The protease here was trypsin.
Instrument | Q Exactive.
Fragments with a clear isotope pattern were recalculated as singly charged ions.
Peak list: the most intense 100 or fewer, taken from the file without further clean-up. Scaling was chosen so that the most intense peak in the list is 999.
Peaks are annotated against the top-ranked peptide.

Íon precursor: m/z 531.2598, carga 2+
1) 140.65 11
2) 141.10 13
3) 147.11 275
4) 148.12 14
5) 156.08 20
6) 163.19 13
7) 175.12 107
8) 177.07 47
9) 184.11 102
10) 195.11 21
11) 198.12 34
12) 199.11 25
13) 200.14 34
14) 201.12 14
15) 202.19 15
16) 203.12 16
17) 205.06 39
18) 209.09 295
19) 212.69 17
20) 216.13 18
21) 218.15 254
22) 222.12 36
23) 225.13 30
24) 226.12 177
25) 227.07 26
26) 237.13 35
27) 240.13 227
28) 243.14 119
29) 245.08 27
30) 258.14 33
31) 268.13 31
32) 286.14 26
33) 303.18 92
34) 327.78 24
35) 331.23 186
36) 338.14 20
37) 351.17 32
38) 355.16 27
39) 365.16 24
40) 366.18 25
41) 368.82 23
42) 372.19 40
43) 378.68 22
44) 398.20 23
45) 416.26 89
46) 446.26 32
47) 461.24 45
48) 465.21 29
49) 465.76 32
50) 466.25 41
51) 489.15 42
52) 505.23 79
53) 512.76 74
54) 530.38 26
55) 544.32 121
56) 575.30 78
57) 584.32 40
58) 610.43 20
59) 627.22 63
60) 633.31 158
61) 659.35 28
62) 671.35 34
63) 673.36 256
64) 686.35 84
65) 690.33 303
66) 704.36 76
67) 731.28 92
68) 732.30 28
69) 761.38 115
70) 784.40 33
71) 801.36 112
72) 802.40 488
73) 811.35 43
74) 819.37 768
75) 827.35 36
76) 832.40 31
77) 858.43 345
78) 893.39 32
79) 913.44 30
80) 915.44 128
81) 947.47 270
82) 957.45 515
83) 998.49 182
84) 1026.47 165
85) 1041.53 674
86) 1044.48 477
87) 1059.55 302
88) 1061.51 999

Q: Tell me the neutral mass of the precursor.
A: 1060.505 Da, calculated as (m/z − 1.00728) × 2.

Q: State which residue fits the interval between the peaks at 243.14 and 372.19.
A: A difference of 129.05 is observed; it matches glutamate (E), residue mass 129.04.

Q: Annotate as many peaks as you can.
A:
| m/z | ion |
|---|---|
| 147.11 | y1 +K |
| 218.15 | y2 +A |
| 331.23 | y3 +I |
| 446.26 | y4 +D |
| 575.30 | y5 +E |
| 690.33 | y6 +D |
| 819.37 | y7 +E |
| 947.47 | y8 +K |
| 243.14 | b2 +NK |
| 372.19 | b3 +E |
| 731.28 | b6 +DED |
| 200.14 | y2-H2O |
| 201.12 | y2-NH3 |
| 801.36 | y7-H2O |
| 225.13 | b2-H2O |
| 226.12 | b2-NH3 |
| 355.16 | b3-NH3 |
| 827.35 | b7-NH3 |
| 1061.51 | precursor |
| 489.15 | int. EDED |
| 148.12 | y1 iso1 |

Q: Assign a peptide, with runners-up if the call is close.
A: {"NKEDEDIAK": "99%"}

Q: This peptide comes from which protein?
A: Signal transducing adapter molecule 2 (STAM2, O75886), residues 164 to 172.

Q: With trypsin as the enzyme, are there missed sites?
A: Missed cleavage count: 1; located after K2.